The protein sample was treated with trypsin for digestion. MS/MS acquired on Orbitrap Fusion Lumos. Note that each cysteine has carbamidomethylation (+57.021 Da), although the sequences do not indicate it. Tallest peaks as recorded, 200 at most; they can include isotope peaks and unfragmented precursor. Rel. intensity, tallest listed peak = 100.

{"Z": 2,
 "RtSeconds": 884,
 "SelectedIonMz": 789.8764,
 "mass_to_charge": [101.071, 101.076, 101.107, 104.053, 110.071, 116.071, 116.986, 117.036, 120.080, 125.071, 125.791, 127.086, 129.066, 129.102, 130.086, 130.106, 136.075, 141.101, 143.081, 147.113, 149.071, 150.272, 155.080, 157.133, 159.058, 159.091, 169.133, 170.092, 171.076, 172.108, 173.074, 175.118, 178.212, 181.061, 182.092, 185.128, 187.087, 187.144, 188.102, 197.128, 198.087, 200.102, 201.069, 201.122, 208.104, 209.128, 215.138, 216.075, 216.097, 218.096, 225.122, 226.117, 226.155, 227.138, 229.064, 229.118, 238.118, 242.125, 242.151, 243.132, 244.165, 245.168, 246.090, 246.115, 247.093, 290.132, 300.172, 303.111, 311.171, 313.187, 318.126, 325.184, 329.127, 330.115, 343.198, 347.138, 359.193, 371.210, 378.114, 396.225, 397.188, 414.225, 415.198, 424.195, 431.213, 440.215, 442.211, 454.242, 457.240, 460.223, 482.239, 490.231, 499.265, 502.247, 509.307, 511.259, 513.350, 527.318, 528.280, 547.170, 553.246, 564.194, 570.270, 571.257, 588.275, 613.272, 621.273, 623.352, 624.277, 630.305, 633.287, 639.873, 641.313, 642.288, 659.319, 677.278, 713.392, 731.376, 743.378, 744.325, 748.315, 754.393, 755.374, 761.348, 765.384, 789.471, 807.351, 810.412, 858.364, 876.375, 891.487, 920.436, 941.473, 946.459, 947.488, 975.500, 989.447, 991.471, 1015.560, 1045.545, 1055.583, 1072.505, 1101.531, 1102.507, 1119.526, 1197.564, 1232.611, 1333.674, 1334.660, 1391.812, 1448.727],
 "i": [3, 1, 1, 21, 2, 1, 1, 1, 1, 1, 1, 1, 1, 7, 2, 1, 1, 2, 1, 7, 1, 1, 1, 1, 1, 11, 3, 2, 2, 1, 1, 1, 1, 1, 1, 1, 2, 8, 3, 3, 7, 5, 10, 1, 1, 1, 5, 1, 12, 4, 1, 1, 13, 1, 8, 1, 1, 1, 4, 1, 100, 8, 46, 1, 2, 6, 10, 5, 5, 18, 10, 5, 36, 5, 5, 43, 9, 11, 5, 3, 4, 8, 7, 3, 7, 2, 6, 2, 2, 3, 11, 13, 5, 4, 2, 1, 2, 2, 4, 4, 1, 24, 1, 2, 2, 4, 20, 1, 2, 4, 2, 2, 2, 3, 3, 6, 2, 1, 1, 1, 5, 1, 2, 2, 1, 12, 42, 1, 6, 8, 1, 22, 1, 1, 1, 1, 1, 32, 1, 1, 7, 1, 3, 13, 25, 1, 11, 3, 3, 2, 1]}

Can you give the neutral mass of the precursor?
1577.738 Da; that is (m/z − 1.00728) times 2.

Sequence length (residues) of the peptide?
13 residues.

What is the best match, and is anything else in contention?
MNTLQAIWMMDPK (confident)

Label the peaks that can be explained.
244.165,y2
246.090,b2
347.138,b3
807.351,y6
329.127,b3-H2O
991.471,y8
1119.526,y9
564.194,internal WMMD
920.436,y7
104.053,Imm-M
621.273,y5
313.187,internal LQA
226.155,y2-H2O
490.231,y4
1102.507,y9-NH3
216.097,internal NT
1232.611,y10
159.091,Imm-W
318.126,internal WM
300.172,internal IW
359.193,y3
229.064,b2-NH3
187.144,internal TL-CO
245.168,y2 isotope
198.087,internal NT-H2O
431.213,internal IWM
129.102,y1-H2O
147.113,y1
290.132,internal WM-CO
442.211,b4-H2O
325.184,internal TLQ-H2O
343.198,internal TLQ
200.102,internal QA
215.138,internal TL
499.265,internal QAIW
330.115,b3-NH3
378.114,internal MMD
502.247,internal AIWM
218.096,a2
242.151,internal LQ
642.288,b6-NH3
659.319,b6
460.223,b4
101.071,Imm-Q
188.102,internal NT-CO
197.128,internal TL-H2O
641.313,b6-H2O
457.240,internal NTLQ
247.093,b2 isotope
755.374,b7-NH3
130.086,y1-NH3
571.257,b5-NH3
588.275,b5
101.107,Imm-K
570.270,b5-H2O
185.128,internal AI
157.133,internal AI-CO
754.393,b7-H2O
172.108,internal QA-CO
227.138,y2-NH3
130.106,y1-H2O isotope